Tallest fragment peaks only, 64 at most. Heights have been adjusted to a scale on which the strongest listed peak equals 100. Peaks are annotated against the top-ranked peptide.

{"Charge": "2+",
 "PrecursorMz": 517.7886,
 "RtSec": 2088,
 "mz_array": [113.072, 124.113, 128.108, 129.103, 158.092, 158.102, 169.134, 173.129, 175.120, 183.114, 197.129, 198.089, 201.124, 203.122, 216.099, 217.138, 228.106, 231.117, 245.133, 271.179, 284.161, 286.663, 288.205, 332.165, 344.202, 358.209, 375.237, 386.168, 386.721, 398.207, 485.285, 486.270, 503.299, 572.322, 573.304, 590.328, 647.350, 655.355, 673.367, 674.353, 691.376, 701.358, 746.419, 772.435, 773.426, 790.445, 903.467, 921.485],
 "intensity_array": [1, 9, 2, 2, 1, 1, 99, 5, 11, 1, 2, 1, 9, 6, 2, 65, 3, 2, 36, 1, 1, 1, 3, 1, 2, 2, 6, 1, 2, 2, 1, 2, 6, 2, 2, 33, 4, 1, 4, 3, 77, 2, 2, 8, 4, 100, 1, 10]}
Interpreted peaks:
y1 175.120
y2 288.205
y3 375.237
y4 503.299
y5 590.328
y6 691.376
y7 790.445
y8 921.485
b2 245.133
b3 344.202
y1-NH3 158.092
y2-NH3 271.179
y3-NH3 358.209
y4-H2O 485.285
y4-NH3 486.270
y5-H2O 572.322
y5-NH3 573.304
y5-H2O^2+ 286.663
y6-H2O 673.367
y6-NH3 674.353
y7-H2O 772.435
y7-NH3 773.426
y7-H2O^2+ 386.721
y8-H2O 903.467
a2 217.138
VT-CO internal 173.129
VT-H2O internal 183.114
SQ-H2O internal 198.089
VT internal 201.124
MV-CO internal 203.122
SQ internal 216.099
MV internal 231.117
MVT internal 332.165
Interpretation: LMVTSQSLR (prob. 99%)
Modifications: none
Monoisotopic mass: 1033.5590 Da
Mass error: +3.5 ppm
Precursor neutral mass: 1033.563 Da
Residues the ladder does not order: none

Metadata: Sample from Homo sapiens. Precursor fragmentation: HCD.